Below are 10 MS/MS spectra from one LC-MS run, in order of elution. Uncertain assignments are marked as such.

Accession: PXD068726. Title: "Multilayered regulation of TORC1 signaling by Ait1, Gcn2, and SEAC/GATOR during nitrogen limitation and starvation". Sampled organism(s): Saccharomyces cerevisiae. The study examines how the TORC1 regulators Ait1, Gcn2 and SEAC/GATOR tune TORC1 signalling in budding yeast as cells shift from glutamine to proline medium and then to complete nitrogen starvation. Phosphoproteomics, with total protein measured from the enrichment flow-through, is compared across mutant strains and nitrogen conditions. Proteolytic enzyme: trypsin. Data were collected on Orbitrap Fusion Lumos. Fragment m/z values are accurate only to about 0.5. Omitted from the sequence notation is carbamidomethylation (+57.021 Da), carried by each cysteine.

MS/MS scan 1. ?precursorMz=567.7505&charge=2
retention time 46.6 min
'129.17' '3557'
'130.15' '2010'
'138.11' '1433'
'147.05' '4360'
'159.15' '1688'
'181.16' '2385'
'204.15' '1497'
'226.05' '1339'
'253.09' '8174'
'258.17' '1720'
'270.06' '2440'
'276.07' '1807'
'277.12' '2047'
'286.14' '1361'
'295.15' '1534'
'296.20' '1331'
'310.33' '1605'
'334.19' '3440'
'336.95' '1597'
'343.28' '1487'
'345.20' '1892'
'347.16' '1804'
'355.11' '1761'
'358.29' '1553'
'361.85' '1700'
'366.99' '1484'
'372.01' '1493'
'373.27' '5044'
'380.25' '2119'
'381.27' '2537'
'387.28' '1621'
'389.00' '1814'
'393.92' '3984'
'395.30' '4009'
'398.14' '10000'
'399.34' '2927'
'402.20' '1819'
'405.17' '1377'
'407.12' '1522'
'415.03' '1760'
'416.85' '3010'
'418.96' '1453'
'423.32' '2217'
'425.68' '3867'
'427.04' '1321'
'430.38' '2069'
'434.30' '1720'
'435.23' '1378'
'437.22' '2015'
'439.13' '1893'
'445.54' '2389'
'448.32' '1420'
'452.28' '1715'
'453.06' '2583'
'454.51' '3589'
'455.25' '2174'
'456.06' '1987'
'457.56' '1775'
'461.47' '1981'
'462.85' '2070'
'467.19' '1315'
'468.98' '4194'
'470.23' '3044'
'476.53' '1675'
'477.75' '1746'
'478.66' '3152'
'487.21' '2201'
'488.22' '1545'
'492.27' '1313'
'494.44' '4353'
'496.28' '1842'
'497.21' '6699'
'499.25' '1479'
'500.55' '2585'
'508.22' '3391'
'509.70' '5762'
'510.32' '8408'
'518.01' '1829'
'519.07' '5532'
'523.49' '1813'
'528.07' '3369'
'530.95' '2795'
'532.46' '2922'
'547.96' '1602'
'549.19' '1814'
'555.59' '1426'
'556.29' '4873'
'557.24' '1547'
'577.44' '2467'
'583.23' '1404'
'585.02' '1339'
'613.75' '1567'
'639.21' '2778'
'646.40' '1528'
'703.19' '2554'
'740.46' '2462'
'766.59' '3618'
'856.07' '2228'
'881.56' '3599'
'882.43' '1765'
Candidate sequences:
#1 HDGIATS(ph)PEK, probability 75%
#2 HDGIAT(ph)SPEK, probability 20%
These differ only in where the modification sits.
Assigned peaks (first sequence): y(1)-H2O = 129.17, y(1) = 147.05, b(2) = 253.09, y(2) = 276.07, b(3) = 310.33, y(3) = 373.27, b(4)-H2O = 405.17, b(4) = 423.32, b(5) = 494.44, parent-H3PO4²⁺ = 519.07

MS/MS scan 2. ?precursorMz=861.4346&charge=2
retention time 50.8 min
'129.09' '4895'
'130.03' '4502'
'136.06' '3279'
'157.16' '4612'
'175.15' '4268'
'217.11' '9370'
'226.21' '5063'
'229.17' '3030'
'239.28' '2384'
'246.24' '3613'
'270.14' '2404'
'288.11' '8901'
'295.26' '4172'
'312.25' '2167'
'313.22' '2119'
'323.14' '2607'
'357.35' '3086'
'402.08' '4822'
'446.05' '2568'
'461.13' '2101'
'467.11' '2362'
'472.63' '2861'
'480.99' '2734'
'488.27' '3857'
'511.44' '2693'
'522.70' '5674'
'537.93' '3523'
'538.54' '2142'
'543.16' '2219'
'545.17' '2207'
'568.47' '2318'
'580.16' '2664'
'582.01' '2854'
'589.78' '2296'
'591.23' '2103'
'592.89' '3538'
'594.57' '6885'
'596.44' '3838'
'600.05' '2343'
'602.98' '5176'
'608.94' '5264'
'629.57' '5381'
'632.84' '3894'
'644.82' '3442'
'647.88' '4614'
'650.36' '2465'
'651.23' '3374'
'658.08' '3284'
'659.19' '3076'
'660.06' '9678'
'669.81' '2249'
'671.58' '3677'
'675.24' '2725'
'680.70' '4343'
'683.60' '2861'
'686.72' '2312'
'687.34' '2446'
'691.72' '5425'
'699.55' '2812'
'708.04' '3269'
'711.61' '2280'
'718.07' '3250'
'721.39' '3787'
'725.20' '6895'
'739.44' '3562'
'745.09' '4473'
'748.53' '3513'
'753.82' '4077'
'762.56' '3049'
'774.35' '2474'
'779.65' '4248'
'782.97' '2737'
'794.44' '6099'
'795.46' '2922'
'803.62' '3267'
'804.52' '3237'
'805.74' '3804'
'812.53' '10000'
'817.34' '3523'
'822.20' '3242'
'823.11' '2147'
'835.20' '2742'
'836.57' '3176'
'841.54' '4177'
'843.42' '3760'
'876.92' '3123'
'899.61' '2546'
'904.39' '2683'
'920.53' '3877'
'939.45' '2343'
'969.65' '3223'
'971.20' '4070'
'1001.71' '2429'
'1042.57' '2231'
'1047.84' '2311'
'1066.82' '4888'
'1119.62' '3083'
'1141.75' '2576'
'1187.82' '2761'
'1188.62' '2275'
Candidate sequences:
#1 SEANSS(ph)PKPQKLEVK, probability 95%
#2 SEANS(ph)SPKPQKLEVK, probability 5%
These differ only in where the modification sits.
Assigned peaks (first sequence): y(1)-H2O = 129.09, b(2) = 217.11, y(2) = 246.24, b(3)-H2O = 270.14, b(3) = 288.11, b(4) = 402.08, a(5) = 461.13, y(4) = 488.27, y(10)-H3PO4²⁺ = 568.47, y(12)²⁺ = 718.07, parent-H3PO4²⁺ = 812.53, y(7) = 841.54, y(8) = 969.65, y(9) = 1066.82

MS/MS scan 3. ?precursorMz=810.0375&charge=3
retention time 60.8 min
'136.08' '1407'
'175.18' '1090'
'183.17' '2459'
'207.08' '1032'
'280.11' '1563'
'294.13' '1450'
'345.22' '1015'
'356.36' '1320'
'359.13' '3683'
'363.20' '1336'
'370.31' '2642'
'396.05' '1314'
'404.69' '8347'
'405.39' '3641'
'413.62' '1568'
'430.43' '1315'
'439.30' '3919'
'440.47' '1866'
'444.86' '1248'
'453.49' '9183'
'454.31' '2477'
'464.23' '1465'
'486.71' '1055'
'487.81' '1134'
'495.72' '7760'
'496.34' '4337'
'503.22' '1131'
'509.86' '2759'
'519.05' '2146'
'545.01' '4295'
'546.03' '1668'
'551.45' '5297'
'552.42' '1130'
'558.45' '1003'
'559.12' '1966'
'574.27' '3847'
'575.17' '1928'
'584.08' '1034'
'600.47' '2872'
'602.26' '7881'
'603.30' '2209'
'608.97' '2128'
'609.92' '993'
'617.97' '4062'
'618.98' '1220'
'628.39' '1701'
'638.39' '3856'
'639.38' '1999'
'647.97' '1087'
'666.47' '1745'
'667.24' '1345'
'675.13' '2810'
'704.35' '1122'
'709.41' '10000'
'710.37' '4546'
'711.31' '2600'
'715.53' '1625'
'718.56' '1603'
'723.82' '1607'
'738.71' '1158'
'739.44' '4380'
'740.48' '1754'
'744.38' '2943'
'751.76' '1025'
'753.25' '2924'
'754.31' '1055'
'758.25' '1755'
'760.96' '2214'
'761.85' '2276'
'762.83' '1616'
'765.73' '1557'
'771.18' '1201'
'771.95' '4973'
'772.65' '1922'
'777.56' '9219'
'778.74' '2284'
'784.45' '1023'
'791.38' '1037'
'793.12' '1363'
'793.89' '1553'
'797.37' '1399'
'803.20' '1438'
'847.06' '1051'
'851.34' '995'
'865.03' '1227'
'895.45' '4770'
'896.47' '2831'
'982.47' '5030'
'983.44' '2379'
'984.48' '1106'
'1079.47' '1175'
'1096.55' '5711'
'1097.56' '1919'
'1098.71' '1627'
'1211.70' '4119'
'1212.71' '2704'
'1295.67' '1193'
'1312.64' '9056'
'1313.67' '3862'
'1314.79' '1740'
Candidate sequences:
#1 RSDSGVHS(ph)PITDNSSVASSTTSR, probability 99%
Assigned peaks: y(1) = 175.18, y(3)-H2O = 345.22, b(3) = 359.13, y(3) = 363.20, b(7)²⁺ = 370.31, b(8)-H3PO4²⁺ or y(8)²⁺ = 404.69, y(4) = 464.23, b(5) = 503.22, b(10)-H3PO4²⁺ = 509.86, y(5) = 551.45, y(5)+i = 552.42, b(11)-H2O²⁺ = 600.47, b(6) = 602.26, b(6)+i = 603.30, b(12)-H3PO4²⁺ = 617.97, y(6) = 638.39, y(6)+i = 639.38, b(13)-H3PO4²⁺ = 675.13, y(7) = 709.41, y(7)+i = 710.37, b(14)-H3PO4²⁺ = 718.56, b(13)²⁺ = 723.82, b(7) = 739.44, b(7)+i = 740.48, y(22)³⁺ or b(14)-H2O²⁺ = 758.25, y(15)²⁺ or b(15)-H3PO4²⁺ = 761.85, parent-H3PO4³⁺ = 777.56, b(17)-H3PO4²⁺ = 847.06, y(9) = 895.45, y(9)+i = 896.47, y(10) = 982.47, y(10)+i = 983.44, y(11) = 1096.55, y(11)+i = 1097.56, y(12) = 1211.70, y(12)+i = 1212.71, y(13) = 1312.64, y(13)+i = 1313.67

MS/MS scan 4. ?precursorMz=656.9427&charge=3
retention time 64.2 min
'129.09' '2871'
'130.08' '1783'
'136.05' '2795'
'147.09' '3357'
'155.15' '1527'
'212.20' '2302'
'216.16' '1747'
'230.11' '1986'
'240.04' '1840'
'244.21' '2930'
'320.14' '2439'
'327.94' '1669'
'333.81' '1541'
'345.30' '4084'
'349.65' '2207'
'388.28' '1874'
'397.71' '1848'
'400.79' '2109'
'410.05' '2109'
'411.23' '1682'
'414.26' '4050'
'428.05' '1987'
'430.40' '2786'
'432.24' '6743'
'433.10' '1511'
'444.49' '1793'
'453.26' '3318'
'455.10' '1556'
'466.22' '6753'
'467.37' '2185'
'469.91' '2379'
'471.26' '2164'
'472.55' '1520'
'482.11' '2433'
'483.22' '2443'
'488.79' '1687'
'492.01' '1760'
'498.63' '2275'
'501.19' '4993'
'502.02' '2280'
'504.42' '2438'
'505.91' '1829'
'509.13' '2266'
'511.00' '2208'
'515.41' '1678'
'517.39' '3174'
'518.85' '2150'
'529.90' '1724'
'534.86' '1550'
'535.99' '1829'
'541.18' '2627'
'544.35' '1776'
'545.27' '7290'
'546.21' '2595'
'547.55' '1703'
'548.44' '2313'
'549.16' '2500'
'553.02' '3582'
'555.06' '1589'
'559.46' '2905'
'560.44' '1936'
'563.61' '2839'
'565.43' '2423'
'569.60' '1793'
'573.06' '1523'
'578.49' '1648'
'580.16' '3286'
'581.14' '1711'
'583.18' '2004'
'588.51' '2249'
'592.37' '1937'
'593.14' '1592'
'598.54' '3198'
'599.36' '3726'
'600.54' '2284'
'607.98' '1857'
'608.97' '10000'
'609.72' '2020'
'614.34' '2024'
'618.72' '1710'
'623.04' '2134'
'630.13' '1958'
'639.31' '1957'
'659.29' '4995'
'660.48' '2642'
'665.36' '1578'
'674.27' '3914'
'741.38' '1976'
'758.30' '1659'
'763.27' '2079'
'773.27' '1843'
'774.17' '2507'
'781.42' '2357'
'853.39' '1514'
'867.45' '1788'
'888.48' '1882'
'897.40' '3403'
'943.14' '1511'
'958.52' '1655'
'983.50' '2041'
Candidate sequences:
#1 RSSTINNDSDS(ph)LSS(ph)PTK, probability 60%
#2 RSSTINNDS(ph)DSLSS(ph)PTK, probability 25%
These differ only in where the modification sits.
Assigned peaks (first sequence): a(1) or y(1)-H2O = 129.09, y(1) = 147.09, a(2) = 216.16, b(2) = 244.21, y(3) = 345.30, y(4)-H3PO4 or b(4)-H2O = 414.26, b(4) = 432.24, b(4)+i = 433.10, y(5)-H3PO4 = 501.19, y(5)-H3PO4+i = 502.02, y(9)²⁺ = 541.18, b(5) = 545.27, b(5)+i = 546.21, b(11)-H3PO4²⁺ = 580.16, y(10)²⁺ = 598.54, y(5) = 599.36, y(6)-H3PO4 = 614.34, b(6) = 659.29, b(6)+i = 660.48, b(7) = 773.27, y(7)-H3PO4 = 781.42, b(8) = 888.48

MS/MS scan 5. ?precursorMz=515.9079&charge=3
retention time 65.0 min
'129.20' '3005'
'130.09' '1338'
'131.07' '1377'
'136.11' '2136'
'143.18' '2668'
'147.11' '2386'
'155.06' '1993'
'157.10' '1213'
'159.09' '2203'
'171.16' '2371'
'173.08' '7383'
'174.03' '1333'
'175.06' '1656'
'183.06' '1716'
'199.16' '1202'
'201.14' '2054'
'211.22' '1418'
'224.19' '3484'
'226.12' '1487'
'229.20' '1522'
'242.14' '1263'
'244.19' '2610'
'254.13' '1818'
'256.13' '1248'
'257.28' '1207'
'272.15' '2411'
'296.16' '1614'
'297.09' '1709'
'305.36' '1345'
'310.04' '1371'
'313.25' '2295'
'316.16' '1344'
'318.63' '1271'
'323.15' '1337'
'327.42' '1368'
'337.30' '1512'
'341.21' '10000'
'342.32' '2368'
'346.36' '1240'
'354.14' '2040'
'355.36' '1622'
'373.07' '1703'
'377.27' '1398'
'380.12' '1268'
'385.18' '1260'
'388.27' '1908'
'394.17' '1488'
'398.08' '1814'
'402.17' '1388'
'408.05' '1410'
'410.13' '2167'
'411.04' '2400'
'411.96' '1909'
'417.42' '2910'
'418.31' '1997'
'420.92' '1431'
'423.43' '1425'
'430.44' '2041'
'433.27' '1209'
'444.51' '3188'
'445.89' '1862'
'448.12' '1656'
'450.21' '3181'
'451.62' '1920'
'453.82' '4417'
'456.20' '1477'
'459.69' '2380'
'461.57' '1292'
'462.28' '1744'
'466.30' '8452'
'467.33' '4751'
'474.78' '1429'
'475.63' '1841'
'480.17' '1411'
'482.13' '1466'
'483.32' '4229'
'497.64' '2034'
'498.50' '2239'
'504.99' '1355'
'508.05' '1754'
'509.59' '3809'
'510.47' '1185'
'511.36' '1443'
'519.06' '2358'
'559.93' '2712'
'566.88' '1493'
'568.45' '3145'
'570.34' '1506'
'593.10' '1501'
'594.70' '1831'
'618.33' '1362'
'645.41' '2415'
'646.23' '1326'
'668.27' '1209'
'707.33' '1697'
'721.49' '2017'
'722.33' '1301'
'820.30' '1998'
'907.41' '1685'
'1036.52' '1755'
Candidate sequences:
#1 AST(ph)AVESLDNHPPK, probability 95%
#2 AS(ph)TAVESLDNHPPK, probability 5%
These differ only in where the modification sits.
Assigned peaks (first sequence): y(1)-H2O = 129.20, a(2) = 131.07, y(1) = 147.11, b(2) = 159.09, b(3)-H3PO4 = 242.14, y(2) = 244.19, y(3) = 341.21, b(4) or y(7)²⁺ = 411.04, parent-H3PO4³⁺ = 483.32, y(9)²⁺ = 519.06, y(10)²⁺ = 568.45, y(6) = 707.33, y(7) = 820.30, y(8) = 907.41, y(9) = 1036.52

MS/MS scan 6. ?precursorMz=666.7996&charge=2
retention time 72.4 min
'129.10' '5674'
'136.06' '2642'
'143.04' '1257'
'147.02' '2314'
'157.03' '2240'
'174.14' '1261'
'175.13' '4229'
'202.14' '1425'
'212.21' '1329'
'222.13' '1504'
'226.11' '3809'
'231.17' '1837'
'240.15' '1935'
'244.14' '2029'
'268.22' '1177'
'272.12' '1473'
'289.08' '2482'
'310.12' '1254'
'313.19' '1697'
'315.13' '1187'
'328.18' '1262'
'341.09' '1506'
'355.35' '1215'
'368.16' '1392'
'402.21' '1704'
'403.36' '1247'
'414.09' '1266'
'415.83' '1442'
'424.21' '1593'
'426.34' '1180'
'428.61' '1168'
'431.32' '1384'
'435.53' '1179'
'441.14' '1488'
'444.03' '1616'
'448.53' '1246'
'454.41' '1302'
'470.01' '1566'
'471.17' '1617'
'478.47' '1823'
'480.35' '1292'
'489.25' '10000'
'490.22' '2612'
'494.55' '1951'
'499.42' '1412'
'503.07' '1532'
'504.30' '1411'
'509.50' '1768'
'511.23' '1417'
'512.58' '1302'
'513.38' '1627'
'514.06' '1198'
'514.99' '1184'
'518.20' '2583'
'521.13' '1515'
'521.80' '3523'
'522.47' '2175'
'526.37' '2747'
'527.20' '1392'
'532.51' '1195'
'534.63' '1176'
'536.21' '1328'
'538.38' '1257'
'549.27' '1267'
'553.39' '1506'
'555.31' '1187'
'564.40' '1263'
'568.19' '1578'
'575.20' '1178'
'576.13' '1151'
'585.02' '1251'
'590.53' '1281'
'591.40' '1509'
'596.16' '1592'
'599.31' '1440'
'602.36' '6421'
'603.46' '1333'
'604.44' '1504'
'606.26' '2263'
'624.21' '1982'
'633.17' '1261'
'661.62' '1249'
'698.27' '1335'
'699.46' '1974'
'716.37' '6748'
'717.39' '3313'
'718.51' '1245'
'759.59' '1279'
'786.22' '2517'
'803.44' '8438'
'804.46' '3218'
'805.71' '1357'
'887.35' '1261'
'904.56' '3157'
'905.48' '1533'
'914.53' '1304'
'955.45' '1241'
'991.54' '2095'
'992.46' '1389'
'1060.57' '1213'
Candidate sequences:
#1 SS(ph)SSTSNLSLNR, probability 45%
#2 S(ph)SSSTSNLSLNR, probability 40%
#3 SSS(ph)STSNLSLNR, probability 10%
These differ only in where the modification sits.
Assigned peaks (first sequence): b(2)-H3PO4 = 157.03, y(1) = 175.13, b(3)-H3PO4 = 244.14, y(2)-NH3 = 272.12, y(2) = 289.08, y(3) = 402.21, y(4) = 489.25, y(4)+i = 490.22, y(5) = 602.36, y(5)+i = 603.46, b(7)-H3PO4 = 633.17, y(6) = 716.37, y(6)+i = 717.39, y(7) = 803.44, y(7)+i = 804.46, y(8) = 904.56, y(8)+i = 905.48, y(9) = 991.54, y(9)+i = 992.46, b(11)-H3PO4 or y(10)-H2O = 1060.57

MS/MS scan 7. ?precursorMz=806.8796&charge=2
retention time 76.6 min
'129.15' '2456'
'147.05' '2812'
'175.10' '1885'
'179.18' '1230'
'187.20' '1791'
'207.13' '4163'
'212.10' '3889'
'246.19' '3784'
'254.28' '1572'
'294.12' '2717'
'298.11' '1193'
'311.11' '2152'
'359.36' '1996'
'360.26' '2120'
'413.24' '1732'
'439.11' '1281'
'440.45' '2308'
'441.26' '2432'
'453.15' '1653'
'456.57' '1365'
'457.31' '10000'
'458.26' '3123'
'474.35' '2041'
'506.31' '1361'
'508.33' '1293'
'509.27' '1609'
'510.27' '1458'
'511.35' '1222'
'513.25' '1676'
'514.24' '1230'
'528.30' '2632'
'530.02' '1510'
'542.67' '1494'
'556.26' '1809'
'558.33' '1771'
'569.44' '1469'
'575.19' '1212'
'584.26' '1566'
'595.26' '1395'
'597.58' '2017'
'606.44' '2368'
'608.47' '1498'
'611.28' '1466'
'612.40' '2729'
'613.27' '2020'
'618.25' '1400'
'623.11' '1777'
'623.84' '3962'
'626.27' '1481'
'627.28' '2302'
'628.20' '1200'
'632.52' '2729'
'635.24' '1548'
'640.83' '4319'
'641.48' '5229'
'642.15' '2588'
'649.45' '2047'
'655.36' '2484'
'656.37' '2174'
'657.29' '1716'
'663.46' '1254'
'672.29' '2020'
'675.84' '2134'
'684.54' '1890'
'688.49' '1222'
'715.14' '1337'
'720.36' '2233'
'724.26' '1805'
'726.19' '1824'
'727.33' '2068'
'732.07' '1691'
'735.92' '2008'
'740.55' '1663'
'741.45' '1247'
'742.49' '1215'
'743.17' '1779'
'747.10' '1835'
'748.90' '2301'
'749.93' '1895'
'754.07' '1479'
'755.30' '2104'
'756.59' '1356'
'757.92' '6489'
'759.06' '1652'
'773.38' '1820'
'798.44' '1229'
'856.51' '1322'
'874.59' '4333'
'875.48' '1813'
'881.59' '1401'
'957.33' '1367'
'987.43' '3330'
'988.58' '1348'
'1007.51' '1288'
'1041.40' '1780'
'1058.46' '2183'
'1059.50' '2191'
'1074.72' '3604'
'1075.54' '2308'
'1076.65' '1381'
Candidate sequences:
#1 S(ph)FSHSITTNTPNVK, probability 60%
#2 SFS(ph)HSITTNTPNVK, probability 40%
These differ only in where the modification sits.
Assigned peaks (first sequence): y(1)-H2O = 129.15, y(1) = 147.05, y(2) = 246.19, y(3) = 360.26, b(4)-H3PO4 = 441.26, y(4) = 457.31, y(4)+i = 458.26, y(5) = 558.33, b(5) = 626.27, b(6)-H3PO4 = 641.48, y(6) = 672.29, parent-H3PO4²⁺ = 757.92, y(7) = 773.38, y(8) = 874.59, y(8)+i = 875.48, y(9) = 987.43, y(9)+i = 988.58, b(10)-H3PO4 = 1058.46, y(10) = 1074.72, y(10)+i = 1075.54

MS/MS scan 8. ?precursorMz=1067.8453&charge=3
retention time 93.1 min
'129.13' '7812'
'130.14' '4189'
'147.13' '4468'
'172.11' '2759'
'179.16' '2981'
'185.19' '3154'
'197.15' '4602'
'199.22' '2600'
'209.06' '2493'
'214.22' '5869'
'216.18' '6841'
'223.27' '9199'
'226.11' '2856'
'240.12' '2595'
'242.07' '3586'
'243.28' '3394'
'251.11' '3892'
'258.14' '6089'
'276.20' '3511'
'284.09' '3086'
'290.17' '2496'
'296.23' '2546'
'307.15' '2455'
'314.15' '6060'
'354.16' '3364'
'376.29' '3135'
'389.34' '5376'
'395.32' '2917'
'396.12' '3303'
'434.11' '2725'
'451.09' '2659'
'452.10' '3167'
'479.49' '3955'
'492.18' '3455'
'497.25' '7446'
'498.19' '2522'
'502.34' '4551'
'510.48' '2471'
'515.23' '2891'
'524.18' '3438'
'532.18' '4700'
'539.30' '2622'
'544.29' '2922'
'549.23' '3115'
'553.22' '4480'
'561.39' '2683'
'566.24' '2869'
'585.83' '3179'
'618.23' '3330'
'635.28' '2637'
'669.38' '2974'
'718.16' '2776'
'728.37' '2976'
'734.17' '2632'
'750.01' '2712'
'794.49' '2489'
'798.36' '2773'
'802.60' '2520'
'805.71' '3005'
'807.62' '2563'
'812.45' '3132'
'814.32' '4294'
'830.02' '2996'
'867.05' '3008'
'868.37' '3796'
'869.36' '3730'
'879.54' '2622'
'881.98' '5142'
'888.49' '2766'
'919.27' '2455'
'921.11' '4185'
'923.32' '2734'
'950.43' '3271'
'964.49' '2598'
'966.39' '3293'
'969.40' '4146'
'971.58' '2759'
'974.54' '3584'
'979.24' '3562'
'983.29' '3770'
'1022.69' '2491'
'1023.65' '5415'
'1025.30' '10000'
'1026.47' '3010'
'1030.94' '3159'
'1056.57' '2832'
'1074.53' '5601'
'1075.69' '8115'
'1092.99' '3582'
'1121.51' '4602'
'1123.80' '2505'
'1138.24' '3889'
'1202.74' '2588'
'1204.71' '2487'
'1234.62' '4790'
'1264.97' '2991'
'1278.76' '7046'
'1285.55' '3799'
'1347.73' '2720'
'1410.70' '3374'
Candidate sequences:
#1 QLGNTSS(ph)VANTPSEIPDAHKAEQEDIIEK, probability 40%
#2 QLGNTS(ph)SVANTPSEIPDAHKAEQEDIIEK, probability 40%
#3 QLGNT(ph)SSVANTPSEIPDAHKAEQEDIIEK, probability 5%
#4 QLGNTSSVANT(ph)PSEIPDAHKAEQEDIIEK, probability 5%
These differ only in where the modification sits.
Assigned peaks (first sequence): y(1)-H2O = 129.13, y(1) = 147.13, a(2) = 214.22, b(2) = 242.07, y(2) = 276.20, y(3) = 389.34, b(4)-H2O = 395.32, y(4) = 502.34, y(6)-H2O = 728.37, b(16)-H2O²⁺ or b(24)-H3PO4³⁺ = 830.02, y(15)²⁺ or b(25)-H3PO4³⁺ = 868.37, y(18)²⁺ or y(28)³⁺ = 1025.30, y(9)-H2O = 1056.57, y(9) = 1074.53, y(19)²⁺ = 1075.69, y(20)-H2O²⁺ = 1123.80, y(10) = 1202.74, y(12) = 1410.70

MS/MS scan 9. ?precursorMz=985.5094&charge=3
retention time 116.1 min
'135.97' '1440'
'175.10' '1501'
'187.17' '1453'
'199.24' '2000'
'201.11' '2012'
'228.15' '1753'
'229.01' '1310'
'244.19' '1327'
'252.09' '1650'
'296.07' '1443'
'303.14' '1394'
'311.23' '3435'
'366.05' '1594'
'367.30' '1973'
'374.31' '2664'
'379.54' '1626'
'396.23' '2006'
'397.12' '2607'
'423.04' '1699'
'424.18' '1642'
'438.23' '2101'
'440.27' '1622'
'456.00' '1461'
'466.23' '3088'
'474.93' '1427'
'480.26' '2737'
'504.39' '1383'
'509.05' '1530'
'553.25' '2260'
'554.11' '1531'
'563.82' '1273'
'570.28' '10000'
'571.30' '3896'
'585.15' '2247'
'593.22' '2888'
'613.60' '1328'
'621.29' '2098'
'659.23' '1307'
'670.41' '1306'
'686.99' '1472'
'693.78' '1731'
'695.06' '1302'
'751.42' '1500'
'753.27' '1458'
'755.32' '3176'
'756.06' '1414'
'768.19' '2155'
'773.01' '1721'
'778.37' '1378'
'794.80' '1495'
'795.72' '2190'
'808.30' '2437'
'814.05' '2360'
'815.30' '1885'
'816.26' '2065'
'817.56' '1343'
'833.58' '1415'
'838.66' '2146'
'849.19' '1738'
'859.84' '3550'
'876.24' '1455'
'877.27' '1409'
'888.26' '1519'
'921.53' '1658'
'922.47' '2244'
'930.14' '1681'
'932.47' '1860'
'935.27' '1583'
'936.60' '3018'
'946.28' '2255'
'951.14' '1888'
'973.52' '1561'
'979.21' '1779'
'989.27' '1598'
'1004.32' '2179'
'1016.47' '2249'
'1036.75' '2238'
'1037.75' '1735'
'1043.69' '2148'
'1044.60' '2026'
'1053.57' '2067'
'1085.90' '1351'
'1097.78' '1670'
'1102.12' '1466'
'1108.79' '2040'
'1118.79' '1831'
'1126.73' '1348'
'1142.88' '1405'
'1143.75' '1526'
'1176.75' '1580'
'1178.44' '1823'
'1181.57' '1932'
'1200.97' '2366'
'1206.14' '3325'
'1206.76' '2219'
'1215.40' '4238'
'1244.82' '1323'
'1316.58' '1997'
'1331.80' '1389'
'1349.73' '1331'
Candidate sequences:
#1 VEHNITNIDGATT(ph)PPTAVASTTIPVNIK, probability 40%
#2 VEHNITNIDGATTPPT(ph)AVASTTIPVNIK, probability 25%
#3 VEHNITNIDGAT(ph)TPPTAVASTTIPVNIK, probability 10%
#4 VEHNITNIDGATTPPTAVAS(ph)TTIPVNIK, probability 5%
These differ only in where the modification sits.
Assigned peaks (first sequence): a(2) = 201.11, b(3) = 366.05, y(3) = 374.31, b(4) = 480.26, y(5) = 570.28, y(5)+i = 571.30, b(5) = 593.22, y(15)²⁺ = 755.32, b(7) = 808.30, b(8) = 921.53, y(10) = 1043.69, b(21)²⁺ = 1085.90, y(23)²⁺ = 1181.57

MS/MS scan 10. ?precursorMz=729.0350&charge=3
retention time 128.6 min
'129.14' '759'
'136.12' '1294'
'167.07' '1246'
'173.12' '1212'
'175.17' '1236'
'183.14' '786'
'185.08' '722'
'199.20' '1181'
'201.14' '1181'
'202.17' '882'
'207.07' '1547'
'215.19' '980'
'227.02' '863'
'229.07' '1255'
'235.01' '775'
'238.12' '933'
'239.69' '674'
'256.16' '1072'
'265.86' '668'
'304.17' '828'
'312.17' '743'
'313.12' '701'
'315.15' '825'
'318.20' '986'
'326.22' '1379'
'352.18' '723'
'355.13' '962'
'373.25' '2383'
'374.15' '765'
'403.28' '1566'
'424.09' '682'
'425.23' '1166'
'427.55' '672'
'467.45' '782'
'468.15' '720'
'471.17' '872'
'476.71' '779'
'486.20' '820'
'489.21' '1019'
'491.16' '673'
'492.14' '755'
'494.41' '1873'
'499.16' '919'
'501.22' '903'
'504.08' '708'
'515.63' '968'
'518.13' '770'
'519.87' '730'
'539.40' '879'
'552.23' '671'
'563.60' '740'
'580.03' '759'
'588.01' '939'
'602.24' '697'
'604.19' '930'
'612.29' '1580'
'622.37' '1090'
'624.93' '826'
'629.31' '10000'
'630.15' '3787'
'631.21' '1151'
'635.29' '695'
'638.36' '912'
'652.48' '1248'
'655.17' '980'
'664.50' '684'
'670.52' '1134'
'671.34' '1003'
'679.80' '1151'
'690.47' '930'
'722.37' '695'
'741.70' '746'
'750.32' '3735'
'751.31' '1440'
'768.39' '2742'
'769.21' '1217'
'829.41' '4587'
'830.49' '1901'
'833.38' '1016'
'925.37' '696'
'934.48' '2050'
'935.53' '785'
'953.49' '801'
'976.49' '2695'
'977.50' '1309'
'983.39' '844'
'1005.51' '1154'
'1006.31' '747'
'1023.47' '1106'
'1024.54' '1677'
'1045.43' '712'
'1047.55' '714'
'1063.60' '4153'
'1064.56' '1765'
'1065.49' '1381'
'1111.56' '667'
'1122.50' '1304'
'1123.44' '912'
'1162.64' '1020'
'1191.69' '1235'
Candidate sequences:
#1 RFS(ph)PSLPSAVSFTVPEVER, probability 95%
Assigned peaks: a(1) = 129.14, y(1) = 175.17, y(2) or b(2) = 304.17, y(5)²⁺ = 315.15, b(3)-H3PO4 = 373.25, b(3)-H3PO4+i = 374.15, y(3) = 403.28, b(3) = 471.17, b(8)²⁺ = 476.71, y(5)-NH3 = 612.29, y(5) = 629.31, y(5)+i = 630.15, b(5) = 655.17, b(6)-H2O = 750.32, b(6) = 768.39, b(6)+i = 769.21, y(7) = 829.41, y(7)+i = 830.49, y(8) = 976.49, y(8)+i = 977.50, b(9) = 1023.47, b(10)-H3PO4 = 1024.54, y(9) = 1063.60, y(9)+i = 1064.56, b(11)-H3PO4 = 1111.56, b(10) = 1122.50, b(10)+i = 1123.44, y(10) = 1162.64